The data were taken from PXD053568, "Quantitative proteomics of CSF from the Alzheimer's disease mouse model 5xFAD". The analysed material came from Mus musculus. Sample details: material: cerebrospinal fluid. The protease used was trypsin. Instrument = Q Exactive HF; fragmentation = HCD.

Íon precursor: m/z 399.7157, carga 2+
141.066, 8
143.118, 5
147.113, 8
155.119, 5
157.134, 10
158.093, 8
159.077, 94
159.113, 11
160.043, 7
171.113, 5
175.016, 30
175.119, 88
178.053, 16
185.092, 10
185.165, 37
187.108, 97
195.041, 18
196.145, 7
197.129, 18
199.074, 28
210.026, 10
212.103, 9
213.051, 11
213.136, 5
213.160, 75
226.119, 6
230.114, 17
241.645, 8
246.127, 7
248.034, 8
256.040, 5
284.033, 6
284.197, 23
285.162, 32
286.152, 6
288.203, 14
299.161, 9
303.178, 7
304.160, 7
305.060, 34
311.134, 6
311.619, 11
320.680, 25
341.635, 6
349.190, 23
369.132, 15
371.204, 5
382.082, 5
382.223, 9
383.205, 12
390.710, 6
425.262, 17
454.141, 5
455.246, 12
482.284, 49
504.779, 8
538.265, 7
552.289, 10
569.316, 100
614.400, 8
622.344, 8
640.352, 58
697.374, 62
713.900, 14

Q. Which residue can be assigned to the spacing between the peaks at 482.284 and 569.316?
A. The spacing of 87.032 matches serine (S), whose residue mass is 87.032.

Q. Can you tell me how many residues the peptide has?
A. Peptide length = 8 residues.

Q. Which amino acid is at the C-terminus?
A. R (arginine).

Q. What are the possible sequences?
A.
* TGASGHLR (confident, 99%)

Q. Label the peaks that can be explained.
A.
569.316: y5
159.077: b2
175.119: y1
697.374: y7
640.352: y6
482.284: y4
285.162: y5^2
320.680: y6^2
349.190: y7^2
425.262: y3
230.114: b3
288.203: y2
552.289: y5-NH3
212.103: b3-H2O
622.344: y6-H2O
158.093: y1-NH3
241.645: y4^2
141.066: b2-H2O
390.710: prec-H2O^2

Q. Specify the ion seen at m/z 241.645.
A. The signal at m/z 241.645 is annotated y4^2: the last 4 residues (GHLR), charge 2+.

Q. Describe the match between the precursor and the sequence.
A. Referenced to the computed m/z of 399.7145, the error is +3.1 ppm.